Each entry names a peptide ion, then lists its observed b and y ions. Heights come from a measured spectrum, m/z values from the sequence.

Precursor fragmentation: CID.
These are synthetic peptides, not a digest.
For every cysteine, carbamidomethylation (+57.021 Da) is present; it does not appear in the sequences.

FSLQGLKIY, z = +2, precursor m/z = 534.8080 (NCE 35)
182.081	34	y1
235.108	9	b2
295.165	30	y2
348.192	2	b3
361.216	1	y6++
387.729	4	b7++
417.758	21	y7++
423.260	34	y3
444.271	16	b8++
461.274	1	y8++
476.250	20	b4
593.366	49	y5
646.356	26	b6
721.424	20	y6
774.451	42	b7
834.508	20	y7
887.535	100	b8
921.540	5	y8

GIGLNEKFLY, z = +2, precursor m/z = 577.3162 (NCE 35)
171.113	2	b2
182.081	31	y1
228.134	5	b3
295.165	15	y2
341.218	7	b4
407.211	1	y6++
430.237	9	b8++
442.234	4	y3
455.261	6	b5
463.753	3	y7++
486.779	56	b9++
492.263	12	y8++
548.805	18	y9++
570.329	5	y4
584.304	2	b6
699.371	7	y5
712.399	6	b7
813.414	26	y6
859.467	31	b8
926.498	4	y7
972.551	100	b9
983.520	20	y8

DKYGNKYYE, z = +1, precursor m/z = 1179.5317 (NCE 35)
407.193	3	b3
464.214	3	b4
474.187	2	y3
578.257	5	b5
602.282	8	y4
706.352	41	b6
716.325	4	y5
773.346	12	y6
869.415	30	b7
936.410	27	y7
1032.479	100	b8
1064.505	84	y8

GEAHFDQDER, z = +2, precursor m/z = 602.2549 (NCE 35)
175.119	5	y1
187.071	1	b2
258.108	2	b3
271.622	2	b5++
304.162	95	y2
395.167	20	b4
419.188	4	y3
473.704	54	y7++
509.223	80	y8++
542.236	24	b5
547.247	23	y4
573.744	2	y9++
657.263	19	b6
662.274	35	y5
785.321	3	b7
809.342	69	y6
900.348	100	b8
946.401	7	y7
1017.438	4	y8
1029.391	9	b9

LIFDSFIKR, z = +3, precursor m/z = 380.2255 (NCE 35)
227.175	10	b2
325.703	4	y5++
456.751	100	y7++
513.293	8	y8++

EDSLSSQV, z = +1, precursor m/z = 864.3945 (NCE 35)
246.145	2	y2
332.109	3	b3
333.177	6	y3
420.209	18	y4
445.193	5	b4
532.225	20	b5
533.293	9	y5
619.257	15	b6
620.325	12	y6
747.316	100	b7

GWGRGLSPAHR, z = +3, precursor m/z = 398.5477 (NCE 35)
156.593	2	y2++
175.119	5	y1
240.638	77	y4++
244.108	21	b2
284.154	24	y5++
312.178	13	y2
314.172	7	b6++
357.688	22	b7++
383.215	19	y3
406.214	2	b8++
441.733	5	b9++
447.257	2	y8++
457.231	2	b4
475.768	100	y9++
480.268	65	y4
510.262	3	b10++
567.300	11	y5
568.807	4	y10++
627.336	13	b6
714.368	26	b7

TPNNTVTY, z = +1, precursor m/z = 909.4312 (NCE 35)
283.129	3	y2
313.151	5	b3
382.197	6	y3
427.194	40	b4
528.241	49	b5
597.288	9	y5
627.310	100	b6
711.331	49	y6
728.357	65	b7
808.384	12	y7

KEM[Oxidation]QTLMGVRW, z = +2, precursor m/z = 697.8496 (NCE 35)
361.198	38	y2
460.267	8	y3
517.288	77	y4
533.239	8	b4
569.281	8	y9++
595.805	100	b10++
633.802	15	y10++
648.329	85	y5
747.371	15	b6
761.413	38	y6
862.460	46	y7
878.411	15	b7
990.519	31	y8
1034.501	23	b9
1137.554	31	y9
1190.602	8	b10
1266.597	38	y10

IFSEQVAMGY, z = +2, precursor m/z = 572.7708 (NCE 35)
182.081	24	y1
239.103	39	y2
261.160	5	b2
348.192	3	b3
370.143	27	y3
441.180	100	y4
477.234	6	b4
540.249	44	y5
605.293	26	b5
668.307	6	y6
704.361	96	b6
775.398	31	b7
797.350	2	y7
884.382	4	y8
906.439	62	b8
963.460	39	b9
1031.450	1	y9